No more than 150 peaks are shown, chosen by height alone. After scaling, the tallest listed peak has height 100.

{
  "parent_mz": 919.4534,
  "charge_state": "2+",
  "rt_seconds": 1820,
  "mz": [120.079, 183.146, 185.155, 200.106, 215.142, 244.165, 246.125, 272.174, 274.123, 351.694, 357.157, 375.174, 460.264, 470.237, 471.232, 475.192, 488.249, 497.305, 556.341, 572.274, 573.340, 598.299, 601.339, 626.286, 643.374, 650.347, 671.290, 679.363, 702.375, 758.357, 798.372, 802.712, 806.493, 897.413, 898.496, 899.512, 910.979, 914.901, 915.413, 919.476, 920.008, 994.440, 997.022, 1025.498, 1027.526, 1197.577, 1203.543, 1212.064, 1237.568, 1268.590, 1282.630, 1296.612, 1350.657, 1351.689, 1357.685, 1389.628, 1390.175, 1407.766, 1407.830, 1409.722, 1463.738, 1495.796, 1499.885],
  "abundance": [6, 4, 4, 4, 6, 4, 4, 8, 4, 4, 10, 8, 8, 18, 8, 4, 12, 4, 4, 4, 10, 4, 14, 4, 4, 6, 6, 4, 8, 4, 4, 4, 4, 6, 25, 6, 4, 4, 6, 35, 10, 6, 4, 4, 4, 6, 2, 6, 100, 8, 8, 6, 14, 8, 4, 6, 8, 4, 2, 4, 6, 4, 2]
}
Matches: {"C[Carbamidomethyl]ITIIPDFEVSTDTAR": "90%"}
Modified residues: carbamidomethylation on C1; Precursor error: -0.3 ppm; Share of listed intensity explained: 41%; Cleavages seen: 5 of 15; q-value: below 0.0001; Precursor neutral mass: 1836.892 Da
What each peak is:
- y9, 1025.498
- y11, 1237.568
- y12, 1350.657
- y13, 1463.738
- b2, 274.123
- b3, 375.174
- b4, 488.249
- b5, 601.339
- b3-H2O, 357.157
- b4-H2O, 470.237
- a2, 246.125
- a5, 573.340
- imm(F), 120.079

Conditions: Experimental condition: organism: Schwanniomyces etchellsii; strain: CECT 11406; material: yeast cells. Proteins were cut into peptides with trypsin. What were the spectra measured on? TripleTOF 6600+.